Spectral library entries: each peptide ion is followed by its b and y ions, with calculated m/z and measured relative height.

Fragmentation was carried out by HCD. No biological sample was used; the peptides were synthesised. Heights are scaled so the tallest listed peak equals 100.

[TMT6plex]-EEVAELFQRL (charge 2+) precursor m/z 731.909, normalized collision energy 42
• (132.102,4.00) [y1]
• (288.203,15.00) [y2]
• (359.213,54.98) [b1]
• (416.262,9.00) [y3]
• (488.255,71.00) [b2]
• (563.330,25.00) [y4]
• (587.324,45.00) [b3]
• (658.361,50.98) [b4]
• (666.361,6.00) [b9++]
• (787.404,100.00) [b5]
• (805.457,4.00) [y6]
• (876.494,8.00) [y7]
• (900.488,36.01) [b6]
• (975.562,10.00) [y8]
• (1047.556,8.00) [b7]
• (1104.605,9.00) [y9]

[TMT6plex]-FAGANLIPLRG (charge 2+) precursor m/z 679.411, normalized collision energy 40
• (232.140,8.00) [y2]
• (377.239,39.99) [b1]
• (442.277,37.01) [y4]
• (448.276,18.01) [b2]
• (505.297,16.00) [b3]
• (555.361,11.00) [y5]
• (576.334,18.01) [b4]
• (668.445,9.00) [y6]
• (690.377,100.00) [b5]
• (782.488,7.00) [y7]
• (803.461,52.98) [b6]
• (910.547,16.00) [y9]
• (916.545,14.00) [b7]
• (981.584,26.00) [y10]

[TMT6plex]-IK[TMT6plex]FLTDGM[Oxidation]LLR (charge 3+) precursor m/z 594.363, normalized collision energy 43
• (175.119,86.04) [y1]
• (288.203,9.68) [y2]
• (343.254,26.88) [b1]
• (350.760,31.18) [b2++]
• (401.287,16.13) [y3]
• (424.294,43.02) [b3++]
• (480.836,31.18) [b4++]
• (531.360,11.83) [b5++]
• (588.873,91.41) [b6++]
• (605.344,6.45) [y5]
• (617.384,100.00) [b7++]
• (690.902,9.68) [b8++]
• (700.512,3.23) [b2]
• (747.444,5.38) [b9++]
• (960.665,2.15) [b4]
• (1233.761,3.23) [b7]

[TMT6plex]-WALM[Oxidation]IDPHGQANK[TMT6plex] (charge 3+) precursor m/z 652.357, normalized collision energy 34
• (376.276,18.01) [y1]
• (416.250,14.00) [b1]
• (442.251,45.00) [y6++]
• (487.287,17.00) [b2]
• (490.319,16.00) [y2]
• (490.777,100.00) [y7++]
• (561.356,28.00) [y3]
• (600.371,21.00) [b3]
• (605.318,2.00) [b8++]
• (689.414,13.00) [y4]
• (697.858,2.00) [b10++]
• (746.436,62.01) [y5]
• (860.490,4.00) [b5]
• (883.495,5.00) [y6]
• (975.517,41.99) [b6]
• (980.547,6.00) [y7]

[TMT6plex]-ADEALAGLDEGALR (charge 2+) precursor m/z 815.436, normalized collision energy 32
• (175.119,32.01) [y1]
• (288.203,3.00) [y2]
• (301.207,18.01) [b1]
• (416.234,42.99) [b2]
• (545.304,100.00) [y5]
• (616.314,27.00) [b4]
• (660.331,6.00) [y6]
• (729.398,33.01) [b5]
• (773.415,3.00) [y7]
• (800.435,29.00) [b6]
• (830.437,16.00) [y8]
• (857.457,18.01) [b7]
• (901.474,20.00) [y9]
• (970.541,11.00) [b8]
• (1014.558,12.00) [y10]
• (1085.568,60.99) [b9]
• (1214.638,34.01) [y12]
• (1271.632,4.00) [b11]
• (1329.664,12.00) [y13]
• (1342.669,8.00) [b12]
• (1455.753,7.00) [b13]

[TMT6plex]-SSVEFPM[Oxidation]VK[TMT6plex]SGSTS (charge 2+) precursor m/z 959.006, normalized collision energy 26
• (632.345,100.00) [b4]
• (740.418,50.00) [b9++]
• (779.414,100.00) [b5]
• (906.484,50.00) [b13++]
• (1138.598,100.00) [y9]

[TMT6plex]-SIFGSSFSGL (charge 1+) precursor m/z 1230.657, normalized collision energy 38
• (132.102,1.00) [y1]
• (189.123,2.00) [y2]
• (276.155,2.00) [y3]
• (317.202,100.00) [b1]
• (430.286,68.02) [b2]
• (577.355,34.01) [b3]
• (634.376,34.01) [b4]
• (721.408,29.00) [b5]
• (808.440,21.00) [b6]
• (955.509,7.00) [b7]
• (1042.541,4.00) [b8]

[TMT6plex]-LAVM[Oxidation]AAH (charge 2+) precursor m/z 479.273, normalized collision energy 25
• (156.077,100.00) [y1]
• (227.114,13.00) [y2]
• (298.151,4.00) [y3]
• (343.254,2.00) [b1]
• (414.291,2.00) [b2]
• (445.186,2.00) [y4]
• (513.360,6.00) [b3]
• (660.395,9.00) [b4]
• (731.432,20.00) [b5]
• (802.469,71.00) [b6]

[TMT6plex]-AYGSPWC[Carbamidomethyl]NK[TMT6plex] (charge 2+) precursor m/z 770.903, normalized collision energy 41
• (301.207,100.00) [b1]
• (376.276,75.00) [y1]
• (464.271,46.00) [b2]
• (490.319,30.00) [y2]
• (521.292,32.01) [b3]
• (608.324,58.98) [b4]
• (650.349,38.99) [y3]
• (891.456,13.00) [b6]
• (933.481,66.02) [y5]
• (1077.535,16.00) [y7]
• (1240.598,12.00) [y8]

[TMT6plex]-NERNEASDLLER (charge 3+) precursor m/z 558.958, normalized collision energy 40
• (175.119,40.99) [y1]
• (304.162,5.00) [y2]
• (315.182,6.00) [b3++]
• (344.213,6.00) [b1]
• (372.204,3.00) [b4++]
• (417.246,7.00) [y3]
• (436.725,9.00) [b5++]
• (472.243,3.00) [b6++]
• (473.256,8.00) [b2]
• (515.759,3.00) [b7++]
• (530.330,30.00) [y4]
• (573.273,100.00) [b8++]
• (601.810,5.00) [y10++]
• (629.815,21.00) [b9++]
• (645.357,7.00) [y5]
• (686.357,11.00) [b10++]
• (732.389,17.00) [y6]
• (803.426,12.00) [y7]
• (932.468,4.00) [y8]
• (1046.511,3.00) [y9]
• (1145.538,3.00) [b8]